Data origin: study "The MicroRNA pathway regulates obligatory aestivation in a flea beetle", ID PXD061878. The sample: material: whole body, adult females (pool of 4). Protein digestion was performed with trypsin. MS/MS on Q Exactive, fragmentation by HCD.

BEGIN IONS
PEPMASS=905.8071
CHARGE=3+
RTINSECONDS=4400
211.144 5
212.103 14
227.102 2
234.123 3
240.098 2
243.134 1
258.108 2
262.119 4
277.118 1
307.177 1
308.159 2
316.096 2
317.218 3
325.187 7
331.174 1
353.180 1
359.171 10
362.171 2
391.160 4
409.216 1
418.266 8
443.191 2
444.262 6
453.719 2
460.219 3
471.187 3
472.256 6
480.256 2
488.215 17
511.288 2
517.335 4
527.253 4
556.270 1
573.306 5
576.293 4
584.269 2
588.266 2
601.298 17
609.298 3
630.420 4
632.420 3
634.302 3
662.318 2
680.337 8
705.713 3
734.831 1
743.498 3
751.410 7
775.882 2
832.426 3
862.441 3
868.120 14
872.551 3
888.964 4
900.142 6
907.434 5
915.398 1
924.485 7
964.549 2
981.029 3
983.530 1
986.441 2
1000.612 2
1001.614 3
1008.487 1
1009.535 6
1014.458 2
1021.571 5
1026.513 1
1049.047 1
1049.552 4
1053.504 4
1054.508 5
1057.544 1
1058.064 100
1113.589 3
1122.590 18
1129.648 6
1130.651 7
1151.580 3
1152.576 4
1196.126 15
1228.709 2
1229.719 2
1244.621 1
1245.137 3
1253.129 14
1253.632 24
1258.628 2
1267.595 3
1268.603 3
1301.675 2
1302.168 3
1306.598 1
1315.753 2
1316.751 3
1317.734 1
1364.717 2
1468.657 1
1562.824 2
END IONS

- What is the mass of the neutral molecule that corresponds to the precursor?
  In daltons, 2714.399, from (m/z − 1.00728) × 3.

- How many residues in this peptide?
  Number of residues: 24.

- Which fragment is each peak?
  751.410 y6 | 1151.580 y9 +RED | 576.293 y9^2 | 662.318 y11^2 +GD | 775.882 y13^2 +QV | 832.426 y14^2 +L | 888.964 y15^2 +I | 924.485 y16^2 +A | 981.029 y17^2 +L | 1009.535 y18^2 +G | 1058.064 y19^2 +P | 1122.590 y20^2 +E | 1196.126 y21^2 +F | 1301.675 y23^2 +PN | 868.120 y23^3 | 211.144 b2 +LP | 325.187 b3 +N | 472.256 b4 +F | 601.298 b5 +E | 1306.598 y11-NH3 | 1049.552 y19-NH3^2 | 1113.589 y20-H2O^2 | 1244.621 y22-NH3^2 | 307.177 b3-H2O | 308.159 b3-NH3 | 584.269 b5-NH3 | 680.337 b6-H2O | 444.262 a4 | 573.306 a5 | 212.103 PN internal | 227.102 EP internal | 234.123 NF-CO internal | 262.119 NF internal | 277.118 FE internal | 359.171 PNF internal | 391.160 NFE internal | 488.215 PNFE internal | 1302.168 y23^2 M+1

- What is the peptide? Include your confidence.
  LPNFEPGLAILQVGDREDSNVYIR (very high, 99%)
Another precursor seems to contribute: ASIHAEAPEFVDMSVEQEILVTGIK, charge 3, m/z 905.13; its peaks: 317.218 y3 | 409.216 b4 | 418.266 y4 | 480.256 b5 | 517.335 y5 | 609.298 b6 | 630.420 y6 | 743.498 y7 | 872.551 y8 | 1053.504 b10 | 1129.648 y10 | 1152.576 b11 | 1228.709 y11 | 1267.595 b12 | 1315.753 y12